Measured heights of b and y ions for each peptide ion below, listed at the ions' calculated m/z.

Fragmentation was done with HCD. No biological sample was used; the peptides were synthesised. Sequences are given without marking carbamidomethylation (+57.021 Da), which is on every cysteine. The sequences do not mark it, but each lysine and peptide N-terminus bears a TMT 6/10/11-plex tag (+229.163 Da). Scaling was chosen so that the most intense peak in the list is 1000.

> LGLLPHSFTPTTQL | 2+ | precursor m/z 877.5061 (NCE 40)
mass_to_charge 260.160, RelativeIntensity 30, ion y2
mass_to_charge 343.254, RelativeIntensity 70, ion b1
mass_to_charge 361.208, RelativeIntensity 20, ion y3
mass_to_charge 400.276, RelativeIntensity 180, ion b2
mass_to_charge 474.297, RelativeIntensity 180, ion b7^2
mass_to_charge 513.360, RelativeIntensity 650, ion b3
mass_to_charge 547.832, RelativeIntensity 20, ion b8^2
mass_to_charge 559.309, RelativeIntensity 40, ion y5
mass_to_charge 598.355, RelativeIntensity 20, ion b9^2
mass_to_charge 626.444, RelativeIntensity 1000, ion b4
mass_to_charge 723.497, RelativeIntensity 50, ion b5
mass_to_charge 860.556, RelativeIntensity 60, ion b6
mass_to_charge 947.588, RelativeIntensity 40, ion b7
mass_to_charge 1094.656, RelativeIntensity 10, ion b8

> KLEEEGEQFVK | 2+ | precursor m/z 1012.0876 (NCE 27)
mass_to_charge 376.276, RelativeIntensity 1000, ion y1
mass_to_charge 475.344, RelativeIntensity 270, ion y2
mass_to_charge 587.428, RelativeIntensity 420, ion b1
mass_to_charge 622.413, RelativeIntensity 260, ion y3
mass_to_charge 700.512, RelativeIntensity 180, ion b2
mass_to_charge 701.385, RelativeIntensity 130, ion b8^2
mass_to_charge 750.471, RelativeIntensity 350, ion y4
mass_to_charge 774.919, RelativeIntensity 220, ion b9^2
mass_to_charge 824.453, RelativeIntensity 300, ion b10^2
mass_to_charge 829.555, RelativeIntensity 270, ion b3
mass_to_charge 936.535, RelativeIntensity 410, ion y6
mass_to_charge 958.597, RelativeIntensity 260, ion b4
mass_to_charge 1065.578, RelativeIntensity 170, ion y7
mass_to_charge 1087.640, RelativeIntensity 450, ion b5
mass_to_charge 1194.620, RelativeIntensity 140, ion y8
mass_to_charge 1273.704, RelativeIntensity 230, ion b7
mass_to_charge 1323.663, RelativeIntensity 160, ion y9
mass_to_charge 1401.763, RelativeIntensity 80, ion b8
mass_to_charge 1436.747, RelativeIntensity 220, ion y10
mass_to_charge 1647.899, RelativeIntensity 310, ion b10

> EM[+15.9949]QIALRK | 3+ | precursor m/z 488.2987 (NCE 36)
mass_to_charge 266.692, RelativeIntensity 66, ion y2^2
mass_to_charge 323.234, RelativeIntensity 82, ion y3^2
mass_to_charge 358.753, RelativeIntensity 98, ion y4^2
mass_to_charge 359.213, RelativeIntensity 426, ion b1
mass_to_charge 376.276, RelativeIntensity 1000, ion y1
mass_to_charge 415.295, RelativeIntensity 115, ion y5^2
mass_to_charge 479.324, RelativeIntensity 443, ion y6^2
mass_to_charge 506.248, RelativeIntensity 197, ion b2
mass_to_charge 532.377, RelativeIntensity 33, ion y2
mass_to_charge 544.310, RelativeIntensity 66, ion b7^2
mass_to_charge 552.842, RelativeIntensity 82, ion y7^2
mass_to_charge 634.307, RelativeIntensity 426, ion b3
mass_to_charge 716.498, RelativeIntensity 82, ion y4
mass_to_charge 747.391, RelativeIntensity 115, ion b4
mass_to_charge 818.428, RelativeIntensity 82, ion b5
mass_to_charge 829.582, RelativeIntensity 49, ion y5
mass_to_charge 931.512, RelativeIntensity 16, ion b6
mass_to_charge 957.641, RelativeIntensity 16, ion y6

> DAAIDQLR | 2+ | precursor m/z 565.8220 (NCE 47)
mass_to_charge 175.119, RelativeIntensity 860, ion y1
mass_to_charge 288.203, RelativeIntensity 100, ion y2
mass_to_charge 345.197, RelativeIntensity 430, ion b1
mass_to_charge 416.262, RelativeIntensity 650, ion y3
mass_to_charge 487.271, RelativeIntensity 1000, ion b3
mass_to_charge 531.289, RelativeIntensity 60, ion y4
mass_to_charge 600.355, RelativeIntensity 250, ion b4
mass_to_charge 644.373, RelativeIntensity 30, ion y5
mass_to_charge 715.382, RelativeIntensity 550, ion b5
mass_to_charge 786.447, RelativeIntensity 290, ion y7
mass_to_charge 843.441, RelativeIntensity 60, ion b6

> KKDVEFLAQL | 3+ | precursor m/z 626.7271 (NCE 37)
mass_to_charge 132.102, RelativeIntensity 130, ion y1
mass_to_charge 260.160, RelativeIntensity 70, ion y2
mass_to_charge 331.198, RelativeIntensity 20, ion y3
mass_to_charge 472.847, RelativeIntensity 20, ion b2^2
mass_to_charge 530.360, RelativeIntensity 460, ion b3^2
mass_to_charge 579.894, RelativeIntensity 90, ion b4^2
mass_to_charge 587.428, RelativeIntensity 20, ion b1
mass_to_charge 644.416, RelativeIntensity 830, ion b5^2
mass_to_charge 717.950, RelativeIntensity 1000, ion b6^2
mass_to_charge 774.492, RelativeIntensity 600, ion b7^2
mass_to_charge 810.010, RelativeIntensity 340, ion b8^2
mass_to_charge 874.040, RelativeIntensity 30, ion b9^2

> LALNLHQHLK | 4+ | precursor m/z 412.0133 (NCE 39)
mass_to_charge 245.184, RelativeIntensity 10, ion y2^2
mass_to_charge 297.850, RelativeIntensity 30, ion y5^3
mass_to_charge 313.713, RelativeIntensity 80, ion y3^2
mass_to_charge 343.254, RelativeIntensity 580, ion b1
mass_to_charge 376.276, RelativeIntensity 840, ion y1
mass_to_charge 377.742, RelativeIntensity 20, ion y4^2
mass_to_charge 414.291, RelativeIntensity 1000, ion b2
mass_to_charge 446.272, RelativeIntensity 160, ion y5^2
mass_to_charge 489.360, RelativeIntensity 370, ion y2
mass_to_charge 502.814, RelativeIntensity 30, ion y6^2
mass_to_charge 510.314, RelativeIntensity 50, ion b7^2
mass_to_charge 527.375, RelativeIntensity 230, ion b3
mass_to_charge 559.835, RelativeIntensity 20, ion y7^2
mass_to_charge 626.419, RelativeIntensity 190, ion y3
mass_to_charge 641.418, RelativeIntensity 190, ion b4
mass_to_charge 754.502, RelativeIntensity 100, ion b5
mass_to_charge 891.561, RelativeIntensity 20, ion b6

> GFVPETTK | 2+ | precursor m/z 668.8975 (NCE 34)
mass_to_charge 287.192, RelativeIntensity 280, ion b1
mass_to_charge 376.276, RelativeIntensity 270, ion y1
mass_to_charge 402.737, RelativeIntensity 50, ion y5^2
mass_to_charge 434.260, RelativeIntensity 1000, ion b2
mass_to_charge 452.271, RelativeIntensity 10, ion y6^2
mass_to_charge 477.323, RelativeIntensity 130, ion y2
mass_to_charge 533.328, RelativeIntensity 940, ion b3
mass_to_charge 578.371, RelativeIntensity 190, ion y3
mass_to_charge 707.414, RelativeIntensity 30, ion y4
mass_to_charge 759.424, RelativeIntensity 60, ion b5
mass_to_charge 804.466, RelativeIntensity 670, ion y5
mass_to_charge 860.472, RelativeIntensity 30, ion b6
mass_to_charge 903.535, RelativeIntensity 70, ion y6
mass_to_charge 961.519, RelativeIntensity 20, ion b7
mass_to_charge 1050.603, RelativeIntensity 20, ion y7

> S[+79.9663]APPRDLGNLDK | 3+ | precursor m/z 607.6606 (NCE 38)
mass_to_charge 376.276, RelativeIntensity 1000, ion y1
mass_to_charge 397.169, RelativeIntensity 320, ion b1
mass_to_charge 409.710, RelativeIntensity 160, ion b5^2
mass_to_charge 467.223, RelativeIntensity 160, ion b6^2
mass_to_charge 468.206, RelativeIntensity 100, ion b2
mass_to_charge 491.303, RelativeIntensity 440, ion y2
mass_to_charge 523.765, RelativeIntensity 50, ion b7^2
mass_to_charge 565.258, RelativeIntensity 50, ion b3
mass_to_charge 580.335, RelativeIntensity 90, ion y8^2
mass_to_charge 604.387, RelativeIntensity 210, ion y3
mass_to_charge 609.297, RelativeIntensity 80, ion b9^2
mass_to_charge 628.862, RelativeIntensity 110, ion y9^2
mass_to_charge 665.840, RelativeIntensity 40, ion b10^2
mass_to_charge 677.388, RelativeIntensity 810, ion y10^2
mass_to_charge 712.907, RelativeIntensity 470, ion y11^2
mass_to_charge 718.430, RelativeIntensity 100, ion y4
mass_to_charge 723.353, RelativeIntensity 130, ion b11^2
mass_to_charge 775.451, RelativeIntensity 540, ion y5
mass_to_charge 1003.562, RelativeIntensity 100, ion y7

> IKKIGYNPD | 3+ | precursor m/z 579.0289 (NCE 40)
mass_to_charge 231.098, RelativeIntensity 1000, ion y2
mass_to_charge 343.254, RelativeIntensity 150, ion b1
mass_to_charge 345.140, RelativeIntensity 40, ion y3
mass_to_charge 350.760, RelativeIntensity 40, ion b2^2
mass_to_charge 529.389, RelativeIntensity 150, ion b3^2
mass_to_charge 585.931, RelativeIntensity 90, ion b4^2
mass_to_charge 614.441, RelativeIntensity 210, ion b5^2
mass_to_charge 695.973, RelativeIntensity 110, ion b6^2
mass_to_charge 696.916, RelativeIntensity 20, ion y8^2
mass_to_charge 700.512, RelativeIntensity 50, ion b2
mass_to_charge 752.995, RelativeIntensity 280, ion b7^2

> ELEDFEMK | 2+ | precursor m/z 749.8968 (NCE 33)
mass_to_charge 359.213, RelativeIntensity 460, ion b1
mass_to_charge 376.276, RelativeIntensity 490, ion y1
mass_to_charge 472.297, RelativeIntensity 140, ion b2
mass_to_charge 507.316, RelativeIntensity 570, ion y2
mass_to_charge 601.339, RelativeIntensity 160, ion b3
mass_to_charge 716.366, RelativeIntensity 1000, ion b4
mass_to_charge 783.427, RelativeIntensity 950, ion y4
mass_to_charge 863.435, RelativeIntensity 110, ion b5
mass_to_charge 898.454, RelativeIntensity 140, ion y5
mass_to_charge 992.477, RelativeIntensity 450, ion b6
mass_to_charge 1027.497, RelativeIntensity 280, ion y6
mass_to_charge 1123.518, RelativeIntensity 140, ion b7
mass_to_charge 1140.581, RelativeIntensity 320, ion y7

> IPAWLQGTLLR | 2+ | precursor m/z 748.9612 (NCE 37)
mass_to_charge 175.119, RelativeIntensity 130, ion y1
mass_to_charge 288.203, RelativeIntensity 20, ion y2
mass_to_charge 343.254, RelativeIntensity 650, ion b1
mass_to_charge 401.287, RelativeIntensity 20, ion y3
mass_to_charge 511.344, RelativeIntensity 50, ion b3
mass_to_charge 559.356, RelativeIntensity 50, ion y5
mass_to_charge 577.838, RelativeIntensity 30, ion y10^2
mass_to_charge 687.415, RelativeIntensity 60, ion y6
mass_to_charge 697.423, RelativeIntensity 80, ion b4
mass_to_charge 800.499, RelativeIntensity 70, ion y7
mass_to_charge 810.508, RelativeIntensity 60, ion b5
mass_to_charge 938.566, RelativeIntensity 20, ion b6
mass_to_charge 986.578, RelativeIntensity 70, ion y8
mass_to_charge 995.588, RelativeIntensity 10, ion b7
mass_to_charge 1057.615, RelativeIntensity 50, ion y9
mass_to_charge 1096.635, RelativeIntensity 20, ion b8
mass_to_charge 1154.668, RelativeIntensity 1000, ion y10
mass_to_charge 1209.719, RelativeIntensity 10, ion b9
mass_to_charge 1322.803, RelativeIntensity 20, ion b10